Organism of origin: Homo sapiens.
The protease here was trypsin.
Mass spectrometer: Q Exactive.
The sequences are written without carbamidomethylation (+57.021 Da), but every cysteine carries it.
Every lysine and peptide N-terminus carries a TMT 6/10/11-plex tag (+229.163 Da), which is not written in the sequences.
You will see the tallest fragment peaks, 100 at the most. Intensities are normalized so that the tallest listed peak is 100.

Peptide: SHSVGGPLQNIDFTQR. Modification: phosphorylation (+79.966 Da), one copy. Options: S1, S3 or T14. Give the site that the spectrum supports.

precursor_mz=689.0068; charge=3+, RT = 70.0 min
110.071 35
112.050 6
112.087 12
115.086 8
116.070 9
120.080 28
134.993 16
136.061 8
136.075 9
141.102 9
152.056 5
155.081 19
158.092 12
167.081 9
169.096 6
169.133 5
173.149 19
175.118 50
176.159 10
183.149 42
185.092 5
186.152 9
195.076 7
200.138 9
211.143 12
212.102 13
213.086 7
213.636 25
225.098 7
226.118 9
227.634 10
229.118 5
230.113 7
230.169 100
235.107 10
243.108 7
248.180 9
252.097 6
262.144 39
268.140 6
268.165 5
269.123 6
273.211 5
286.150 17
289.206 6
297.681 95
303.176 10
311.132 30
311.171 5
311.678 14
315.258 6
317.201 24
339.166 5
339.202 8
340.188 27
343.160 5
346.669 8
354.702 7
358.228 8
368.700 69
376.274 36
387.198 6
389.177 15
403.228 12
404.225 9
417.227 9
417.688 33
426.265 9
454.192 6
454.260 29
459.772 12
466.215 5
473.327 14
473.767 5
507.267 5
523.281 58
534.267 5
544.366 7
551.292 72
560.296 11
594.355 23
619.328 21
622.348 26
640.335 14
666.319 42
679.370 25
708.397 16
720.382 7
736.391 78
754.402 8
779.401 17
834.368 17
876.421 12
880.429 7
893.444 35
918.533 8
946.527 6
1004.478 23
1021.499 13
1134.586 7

There is a fit between b2++ at 227.634, b1 at 317.201 and b2 at 454.260 and S3, and none between b2++ at 227.634, b1 at 317.201 and b2 at 454.260 and S1. The signal assigned to y4 at 551.292, y5 at 666.319 and y7 at 893.444 is compatible with S3 and not with T14. Answer: S3 (SHS[Phospho]VGGPLQNIDFTQR).

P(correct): 0.99
Ions assigned: 110.071 Imm-H, 112.087 Imm-R-NH3, 120.080 Imm-F, 155.081 int. GP, 158.092 y1-NH3, 175.118 y1, 183.149 int. PL-CO, 211.143 int. PL, 212.102 int. GGP, 227.634 b2++, 229.118 int. ID, 230.113 int. TQ, 230.169 intact tag, 243.108 int. QN, 262.144 b3-H3PO4++, 268.165 int. GPL, 286.150 y2-NH3, 289.206 a1, 303.176 y2, 311.132 b3++, 311.171 int. VGGP, 311.678 b4-H3PO4++, 317.201 b1, 339.202 int. PLQ, 340.188 b5-H3PO4++, 343.160 int. NID, 368.700 b6-H3PO4++, 387.198 y3-NH3, 389.177 b5++, 404.225 y3, 417.227 b7-H3PO4++, 417.688 b6++, 426.265 a2, 454.260 b2, 466.215 b7++, 473.767 b8-H3PO4++, 523.281 b3-H3PO4, 534.267 y4-NH3, 551.292 y4, 622.348 b4-H3PO4, 666.319 y5, 679.370 b5-H3PO4, 736.391 b6-H3PO4, 779.401 y6, 834.368 b6, 876.421 y7-NH3, 893.444 y7, 946.527 b8-H3PO4, 1004.478 y8-NH3, 1021.499 y8, 1134.586 y9